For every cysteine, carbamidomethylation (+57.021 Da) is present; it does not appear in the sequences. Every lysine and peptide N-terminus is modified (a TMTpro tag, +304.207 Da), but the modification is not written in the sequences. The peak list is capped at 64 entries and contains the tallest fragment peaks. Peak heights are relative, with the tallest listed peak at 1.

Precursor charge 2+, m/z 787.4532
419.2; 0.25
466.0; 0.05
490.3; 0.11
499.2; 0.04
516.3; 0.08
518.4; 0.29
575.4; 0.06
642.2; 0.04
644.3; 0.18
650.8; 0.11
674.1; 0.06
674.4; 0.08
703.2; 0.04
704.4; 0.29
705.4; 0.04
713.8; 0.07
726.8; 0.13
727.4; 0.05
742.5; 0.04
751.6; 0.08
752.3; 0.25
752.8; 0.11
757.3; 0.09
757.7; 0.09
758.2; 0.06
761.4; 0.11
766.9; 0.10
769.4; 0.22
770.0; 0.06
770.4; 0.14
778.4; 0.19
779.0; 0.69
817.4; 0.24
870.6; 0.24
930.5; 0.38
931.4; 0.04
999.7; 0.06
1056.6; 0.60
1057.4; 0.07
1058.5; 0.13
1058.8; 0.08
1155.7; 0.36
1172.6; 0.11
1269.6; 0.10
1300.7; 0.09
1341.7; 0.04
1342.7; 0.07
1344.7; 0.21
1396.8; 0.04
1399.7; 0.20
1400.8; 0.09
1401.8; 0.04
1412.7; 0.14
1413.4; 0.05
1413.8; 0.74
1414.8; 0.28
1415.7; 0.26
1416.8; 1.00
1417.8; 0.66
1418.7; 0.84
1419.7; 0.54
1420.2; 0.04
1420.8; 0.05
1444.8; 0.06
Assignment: NVGELIQNQVR
Probability correct: 99%
PTMs: only the fixed ones; Elemental formula: C61[13C]7H117N19[15N]2O21; Precursor error: +0.6 ppm; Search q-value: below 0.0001; From protein: DNA-directed RNA polymerase subunit beta (rpoB, A0A291QE99); Position in protein: 366-376; Taxon: Streptomyces formicae
Fragment matches: b1 = 419.2, a2 = 490.3, y4-NH3 = 499.2, y4 = 516.3, b2 = 518.4, b3 = 575.4, y5 = 644.3, b4 = 704.4, b4 M+1 = 705.4, y6 = 757.3, prec-H2O++ = 778.4, b5 = 817.4, y7 = 870.6, b6 = 930.5, b6 M+1 = 931.4, y8 = 999.7, y9 = 1056.6, y9 M+1 = 1057.4, b7 = 1058.5, y10 = 1155.7, b8 = 1172.6, b9 = 1300.7, b10 = 1399.7, b10 M+1 = 1400.8

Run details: Organism of origin: Streptomyces formicae. Sample conditions: material: whole-cell biomass; medium: SFM agar; time: 5 days growth. Proteins were digested with trypsin. The spectra come from Orbitrap Eclipse, and fragmentation was by CID. The fragment scans are low resolution (about ±0.5 m/z).